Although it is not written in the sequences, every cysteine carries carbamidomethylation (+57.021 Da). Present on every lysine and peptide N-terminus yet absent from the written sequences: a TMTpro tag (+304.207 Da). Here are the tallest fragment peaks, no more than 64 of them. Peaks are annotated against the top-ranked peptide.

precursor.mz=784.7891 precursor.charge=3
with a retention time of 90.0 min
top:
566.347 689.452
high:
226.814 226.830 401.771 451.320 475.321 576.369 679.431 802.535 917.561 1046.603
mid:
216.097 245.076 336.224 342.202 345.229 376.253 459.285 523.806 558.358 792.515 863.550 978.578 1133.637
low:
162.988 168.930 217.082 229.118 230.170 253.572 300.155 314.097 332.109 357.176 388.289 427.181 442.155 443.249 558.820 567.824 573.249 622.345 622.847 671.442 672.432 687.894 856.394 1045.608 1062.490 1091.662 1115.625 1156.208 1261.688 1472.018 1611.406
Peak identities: 216.097: int SQ, 217.082: int ES, 229.118: int LD, 245.076: int DE, 300.155: int LDA, 314.097: int DES-H2O, 332.109: int DES, 342.202: int LLD, 357.176: int QLD, 376.253: b1, 443.249: int TLLD, 451.320: y1, 475.321: b2, 558.358: b3-H2O, 566.347: y2, 576.369: b3, 671.442: b4-H2O, 679.431: y3, 689.452: b4, 792.515: y4, 802.535: b5, 863.550: y5, 917.561: b6, 978.578: y6, 1046.603: b7, 1091.662: y7, 1115.625: b8-H2O, 1133.637: b8, 1261.688: b9
Peptide matches:
1. AVTLLDESQLDALLDK (0.99)
Modified residues: only the fixed ones
Chemical formula: C92[13C]14H180N20[15N]4O34
Theoretical neutral mass: 2351.3445 Da
Intensity explained: 70%
Observed mass: 2351.345 Da

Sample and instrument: The sample was digested using trypsin. Measured on Orbitrap Fusion Lumos.